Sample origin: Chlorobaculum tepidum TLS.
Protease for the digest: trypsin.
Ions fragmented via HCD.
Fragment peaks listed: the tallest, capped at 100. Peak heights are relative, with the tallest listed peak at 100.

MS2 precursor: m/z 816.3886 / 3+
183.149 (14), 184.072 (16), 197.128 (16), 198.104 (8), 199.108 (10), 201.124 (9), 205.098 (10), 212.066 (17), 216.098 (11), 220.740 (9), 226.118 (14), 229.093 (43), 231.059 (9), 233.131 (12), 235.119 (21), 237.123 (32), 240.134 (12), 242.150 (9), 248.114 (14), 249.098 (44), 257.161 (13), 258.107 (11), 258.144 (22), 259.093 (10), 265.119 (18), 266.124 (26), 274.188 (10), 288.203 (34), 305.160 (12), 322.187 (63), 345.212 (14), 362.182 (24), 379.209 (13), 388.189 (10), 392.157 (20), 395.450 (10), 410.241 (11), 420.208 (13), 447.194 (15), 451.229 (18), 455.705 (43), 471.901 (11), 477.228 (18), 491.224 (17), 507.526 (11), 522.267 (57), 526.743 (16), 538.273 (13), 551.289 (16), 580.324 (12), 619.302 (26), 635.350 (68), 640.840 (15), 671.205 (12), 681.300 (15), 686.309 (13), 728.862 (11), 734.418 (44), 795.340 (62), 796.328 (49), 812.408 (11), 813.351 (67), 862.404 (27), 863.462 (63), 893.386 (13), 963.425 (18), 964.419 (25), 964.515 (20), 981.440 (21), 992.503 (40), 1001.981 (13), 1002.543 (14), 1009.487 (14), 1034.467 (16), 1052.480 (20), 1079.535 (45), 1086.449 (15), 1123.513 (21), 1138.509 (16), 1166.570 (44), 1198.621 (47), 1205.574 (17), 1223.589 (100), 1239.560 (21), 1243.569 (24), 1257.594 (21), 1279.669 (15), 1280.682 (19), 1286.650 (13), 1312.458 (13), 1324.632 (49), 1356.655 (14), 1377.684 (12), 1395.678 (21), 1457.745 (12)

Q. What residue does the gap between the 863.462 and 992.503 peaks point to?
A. Taking the difference yields 129.041, in agreement with glutamate (E), residue mass 129.043.

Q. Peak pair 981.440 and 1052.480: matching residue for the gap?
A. Subtraction gives 71.040, which matches the residue mass of alanine (A) (71.037).

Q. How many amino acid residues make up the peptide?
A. Number of residues: 23.

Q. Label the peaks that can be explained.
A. 205.10 internal-GF, 226.12 y(3) 2+, 231.06 internal-DD, 240.13 internal-PAA, 248.11 b(2)-H2O, 249.10 b(2)-NH3, 259.09 internal-EE, 266.12 b(2), 305.16 y(2)-NH3, 322.19 y(2), 362.18 b(3)-NH3, 379.21 b(3), 447.19 b(8)-NH3 2+, 451.23 y(3), 455.71 b(8) 2+, 491.22 b(9) 2+, 522.27 y(4), 526.74 b(10) 2+, 635.35 y(5), 681.30 b(6)-NH3, 734.42 y(6), 795.34 b(7)-H2O, 796.33 b(7)-NH3, 813.35 b(7), 863.46 y(7), 893.39 b(8)-NH3, 963.43 b(9)-H2O, 964.42 b(9)-NH3, 981.44 b(9), 992.50 y(8), 1034.47 b(10)-H2O, 1052.48 b(10), 1079.54 y(9), 1123.51 b(11), 1166.57 y(10), 1205.57 y(11)-H2O, 1223.59 y(11), 1324.63 y(12), 1395.68 y(13)

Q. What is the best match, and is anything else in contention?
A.
#1 QHIGFDDPAAATGSSEEVLAEFR (99%)

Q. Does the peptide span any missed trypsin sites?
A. It has none.

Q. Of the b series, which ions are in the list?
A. b2, b3, b7, b8, b9, b10 and b11.

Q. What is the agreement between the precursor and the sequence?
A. The theoretical value, m/z 816.3873, yields a relative error of +1.6 ppm.

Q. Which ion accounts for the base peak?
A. The identity of the m/z 1223.589 peak is y(11): the last 11 residues (GSSEEVLAEFR), charge 1+.